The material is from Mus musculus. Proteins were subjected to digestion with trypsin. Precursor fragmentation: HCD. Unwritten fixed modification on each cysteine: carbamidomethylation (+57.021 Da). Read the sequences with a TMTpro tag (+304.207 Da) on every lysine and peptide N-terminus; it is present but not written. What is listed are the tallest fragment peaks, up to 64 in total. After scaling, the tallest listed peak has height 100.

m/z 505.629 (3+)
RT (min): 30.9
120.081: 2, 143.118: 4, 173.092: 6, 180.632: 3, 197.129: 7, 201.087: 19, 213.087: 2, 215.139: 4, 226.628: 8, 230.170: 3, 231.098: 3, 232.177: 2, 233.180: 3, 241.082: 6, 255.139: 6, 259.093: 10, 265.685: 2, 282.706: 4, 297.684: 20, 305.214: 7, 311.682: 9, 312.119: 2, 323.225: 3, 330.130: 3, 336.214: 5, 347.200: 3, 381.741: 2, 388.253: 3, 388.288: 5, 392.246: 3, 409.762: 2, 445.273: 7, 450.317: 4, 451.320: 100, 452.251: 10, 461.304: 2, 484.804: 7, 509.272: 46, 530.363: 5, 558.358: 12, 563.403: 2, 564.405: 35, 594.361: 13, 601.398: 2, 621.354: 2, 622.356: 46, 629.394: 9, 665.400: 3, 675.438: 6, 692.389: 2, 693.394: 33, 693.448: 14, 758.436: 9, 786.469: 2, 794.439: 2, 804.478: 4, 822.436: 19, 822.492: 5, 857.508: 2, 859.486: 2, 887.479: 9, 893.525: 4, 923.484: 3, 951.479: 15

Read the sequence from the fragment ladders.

At charge 3+, a precursor m/z of 505.629 gives a neutral mass of 1513.865 Da.

Beginning at water plus a proton (19.018), read the y ions from the C-terminus:
y1 451.320: +432.302 = K(+304.21)
y2 564.405: +113.085 = L/I
y3 693.448: +129.043 = E
y4 822.492: +129.044 = E
y5 893.525: +71.033 = A
Delta (MH+ - last y): 621.35 = residues not identified by this step

b ions read from the N-terminal end; the starting point is a proton (1.007):
b1 452.251: +451.244 = M(+15.99) with the terminal +304.21
b2 509.272: +57.021 = G
b3 622.356: +113.084 = L/I
b4 693.394: +71.038 = A
b5 822.436: +129.042 = E
b6 951.479: +129.043 = E
What is left from the last b ion to MH+ less water: 545.38 = possibly K(+304.21) + L/I (order not shown)

Calculated mass 1513.867 Da; matched peptide M(ox)GLAEEIK. The mass differences alone cannot distinguish L from I.

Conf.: very high, 99%
Assignments: 451.320 (y1), 509.272 (b2), 622.356 (b3), 564.405 (y2), 693.394 (b4), 201.087 (internal-AE), 822.436 (b5), 951.479 (b6), 693.448 (y3), 594.361 (a3), 558.358 (b3-CH4SO), 259.093 (internal-EE), 452.251 (b1), 629.394 (b4-CH4SO), 758.436 (b5-CH4SO), 887.479 (b6-CH4SO), 305.214 (tag ion), 445.273 (b2-CH4SO), 241.082 (internal-EE-H2O), 675.438 (y3-H2O), 173.092 (internal-AE-CO), 822.492 (y4), 282.706 (y2++), 804.478 (y4-H2O), 893.525 (y5), 330.130 (internal-AEE), 665.400 (a4), 923.484 (a6), 231.098 (internal-EE-CO), 312.119 (internal-AEE-H2O), 794.439 (a5)